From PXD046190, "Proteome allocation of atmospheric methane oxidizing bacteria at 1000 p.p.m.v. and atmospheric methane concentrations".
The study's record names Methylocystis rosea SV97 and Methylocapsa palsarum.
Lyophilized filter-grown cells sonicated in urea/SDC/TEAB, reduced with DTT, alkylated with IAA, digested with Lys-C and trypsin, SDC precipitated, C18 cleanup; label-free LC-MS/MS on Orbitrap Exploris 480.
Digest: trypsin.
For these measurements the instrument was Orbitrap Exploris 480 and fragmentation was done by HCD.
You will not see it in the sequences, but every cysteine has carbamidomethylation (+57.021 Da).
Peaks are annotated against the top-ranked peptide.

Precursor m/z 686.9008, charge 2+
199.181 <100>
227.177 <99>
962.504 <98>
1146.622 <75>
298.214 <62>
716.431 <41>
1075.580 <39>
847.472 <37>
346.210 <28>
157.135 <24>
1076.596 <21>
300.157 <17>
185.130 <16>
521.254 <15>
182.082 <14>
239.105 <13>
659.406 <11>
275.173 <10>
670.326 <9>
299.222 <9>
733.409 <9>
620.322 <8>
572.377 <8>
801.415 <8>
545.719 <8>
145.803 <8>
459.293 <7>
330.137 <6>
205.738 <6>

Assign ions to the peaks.
275.173 is y3, 346.210 is y4, 459.293 is y5, 572.377 is y6, 659.406 is y7, 716.431 is y8, 847.472 is y9, 962.504 is y10, 1075.580 is y11, 1146.622 is y12, 227.177 is b2, 298.214 is b3, 801.415 is b8, 199.181 is a2, 157.135 is internal LA-CO, 185.130 is internal LA, 300.157 is internal ALD

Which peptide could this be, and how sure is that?
* LLALDMGSLIAGAK (99%)

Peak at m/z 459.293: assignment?
The signal at m/z 459.293 corresponds to y5, namely the last 5 residues (IAGAK), charge 1+.

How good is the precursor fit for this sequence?
Against the calculated m/z of 686.8971, the error is +5.4 ppm.

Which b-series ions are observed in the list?
b2, b3 and b8.